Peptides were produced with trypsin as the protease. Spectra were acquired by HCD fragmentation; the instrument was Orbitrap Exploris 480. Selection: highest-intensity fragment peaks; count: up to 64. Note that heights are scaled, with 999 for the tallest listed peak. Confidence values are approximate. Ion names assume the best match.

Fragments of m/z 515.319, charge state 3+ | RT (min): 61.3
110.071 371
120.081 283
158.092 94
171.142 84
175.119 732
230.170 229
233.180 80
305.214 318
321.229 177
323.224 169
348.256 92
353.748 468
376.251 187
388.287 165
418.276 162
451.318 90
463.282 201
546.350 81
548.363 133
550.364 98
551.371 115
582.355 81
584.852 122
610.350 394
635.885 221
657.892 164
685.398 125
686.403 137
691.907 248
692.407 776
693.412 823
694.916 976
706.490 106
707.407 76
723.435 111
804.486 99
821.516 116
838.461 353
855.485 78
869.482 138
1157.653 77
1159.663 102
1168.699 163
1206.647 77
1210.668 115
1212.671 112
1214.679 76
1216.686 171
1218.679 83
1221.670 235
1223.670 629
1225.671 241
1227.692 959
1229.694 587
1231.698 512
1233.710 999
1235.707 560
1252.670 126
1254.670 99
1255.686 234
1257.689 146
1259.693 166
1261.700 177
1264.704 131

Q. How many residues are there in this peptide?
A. 8 residues.

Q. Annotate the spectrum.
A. 120.081 = imm. F; 158.092 = y1-NH3; 175.119 = y1; 305.214 = cleaved tag; 348.256 = a1; 353.748 = y3^2+; 376.251 = b1; 463.282 = b2; 582.355 = a3; 584.852 = y7^2+; 610.350 = b3; 635.885 = b6^2+; 706.490 = y3; 723.435 = b4; 804.486 = y4-NH3; 821.516 = y4; 838.461 = b5; 1168.699 = y7

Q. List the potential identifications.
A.
  (tmtpro)-ASFIDK(tmtpro)VR (confidence 99%)